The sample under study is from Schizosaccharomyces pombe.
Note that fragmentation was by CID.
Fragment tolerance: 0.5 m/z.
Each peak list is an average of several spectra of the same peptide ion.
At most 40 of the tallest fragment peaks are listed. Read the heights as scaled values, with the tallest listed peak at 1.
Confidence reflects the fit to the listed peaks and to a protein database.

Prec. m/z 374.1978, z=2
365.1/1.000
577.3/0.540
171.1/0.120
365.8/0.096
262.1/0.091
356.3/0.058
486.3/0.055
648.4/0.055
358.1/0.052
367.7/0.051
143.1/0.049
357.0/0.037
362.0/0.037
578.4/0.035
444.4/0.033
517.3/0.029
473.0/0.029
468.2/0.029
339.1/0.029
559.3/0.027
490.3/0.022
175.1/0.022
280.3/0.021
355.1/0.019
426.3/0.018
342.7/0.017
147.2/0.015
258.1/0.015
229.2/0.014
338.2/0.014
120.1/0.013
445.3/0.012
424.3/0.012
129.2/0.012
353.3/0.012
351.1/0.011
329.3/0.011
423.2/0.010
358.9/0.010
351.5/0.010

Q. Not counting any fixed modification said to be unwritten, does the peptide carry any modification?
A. None to report.

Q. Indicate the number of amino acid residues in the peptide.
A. Residues: 7.

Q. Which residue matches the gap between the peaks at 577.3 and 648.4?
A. That is a gap of 71.1, so it matches alanine (A) (residue mass 71.0).

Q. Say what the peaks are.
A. y2 +DK 262.1, y4 +LD 490.3, y5 +S 577.3, y6 +A 648.4, b2 +VA 171.1, b5 +SLD 486.3, y5-H2O 559.3, b5-H2O 468.2, a2 143.1, precursor-H2O++ 365.1, y5 M+1 578.4

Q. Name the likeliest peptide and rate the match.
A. VASLDDK - 98%

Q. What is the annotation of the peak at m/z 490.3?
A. m/z 490.3 is identified as y4, representing the last 4 residues (LDDK), charge 1+.

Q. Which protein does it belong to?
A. Probable prefoldin subunit 3 (SPAC3H8.07c, Q10143), residues 50 to 56.

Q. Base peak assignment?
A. The peak at m/z 365.1 comes from precursor-H2O++, that is, the whole peptide after loss of water.